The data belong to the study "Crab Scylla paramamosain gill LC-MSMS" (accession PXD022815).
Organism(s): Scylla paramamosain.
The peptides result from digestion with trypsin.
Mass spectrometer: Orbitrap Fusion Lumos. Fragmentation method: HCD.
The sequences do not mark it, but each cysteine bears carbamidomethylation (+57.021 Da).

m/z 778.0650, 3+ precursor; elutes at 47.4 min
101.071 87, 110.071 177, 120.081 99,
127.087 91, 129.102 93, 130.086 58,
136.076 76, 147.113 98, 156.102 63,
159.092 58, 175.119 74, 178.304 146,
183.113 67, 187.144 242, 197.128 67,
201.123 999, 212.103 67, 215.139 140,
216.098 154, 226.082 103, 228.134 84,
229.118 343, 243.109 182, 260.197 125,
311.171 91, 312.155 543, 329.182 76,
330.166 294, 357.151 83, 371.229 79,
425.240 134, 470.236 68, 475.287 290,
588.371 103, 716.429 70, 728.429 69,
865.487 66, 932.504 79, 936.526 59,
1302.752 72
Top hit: DITIINQNIM[Oxidation]NNSEQISQIK
Confidence: strong
Error: -0.4 ppm; Explained intensity: 78%; Bond coverage: 8 of 19; Source protein: Uncharacterized protein (D2DT20); Location: 113-132; Species: Scylla paramamosain; Observed mass: 2331.173 Da
Peak labels:
a2 201.123
b3-H2O 312.155
b2 229.118
b3 330.166
y4 475.287
int. IT-CO 187.144
int. NQ 243.109
int. SQ 216.098
int. IT 215.139
b4-H2O 425.240
y2 260.197
y5 588.371
y1 147.113
y1-H2O 129.102
int. QIS-H2O 311.171
immonium Q 101.071
int. IN 228.134
int. NQN 357.151
y3-NH3 371.229
y8 932.504
int. QIS 329.182
y6 716.429
int. INQN 470.236
int. IT-H2O 197.128
y1-NH3 130.086